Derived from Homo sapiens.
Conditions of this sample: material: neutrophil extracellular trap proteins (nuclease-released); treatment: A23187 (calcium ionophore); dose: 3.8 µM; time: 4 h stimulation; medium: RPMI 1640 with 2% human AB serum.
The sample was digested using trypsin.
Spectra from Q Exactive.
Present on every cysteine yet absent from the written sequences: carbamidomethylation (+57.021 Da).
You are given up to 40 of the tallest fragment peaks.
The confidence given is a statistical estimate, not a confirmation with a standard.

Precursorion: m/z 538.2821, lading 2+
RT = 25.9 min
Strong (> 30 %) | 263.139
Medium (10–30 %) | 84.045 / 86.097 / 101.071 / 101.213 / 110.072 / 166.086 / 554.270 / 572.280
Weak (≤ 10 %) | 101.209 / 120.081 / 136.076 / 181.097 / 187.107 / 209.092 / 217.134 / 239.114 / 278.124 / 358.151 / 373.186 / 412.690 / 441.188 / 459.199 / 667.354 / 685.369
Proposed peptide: YGHTLIQPF
Match confidence: very high
Formula: C52H74N12O13
Explained intensity: 85%
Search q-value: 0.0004
Protein match: Myeloperoxidase (MPO, P05164)
Position in protein: 500-508
Precursor neutral mass: 1074.550 Da
Annotation:
* 84.045 = Imm-Q-17
* 86.097 = Imm-L/I
* 101.071 = Imm-Q
* 110.072 = Imm-H
* 120.081 = Imm-F
* 136.076 = Imm-Y
* 166.086 = y1
* 239.114 = internal HT
* 263.139 = y2
* 358.151 = b3
* 373.186 = y3-18
* 441.188 = b4-18
* 459.199 = b4
* 554.270 = b5-18
* 572.280 = b5
* 667.354 = b6-18
* 685.369 = b6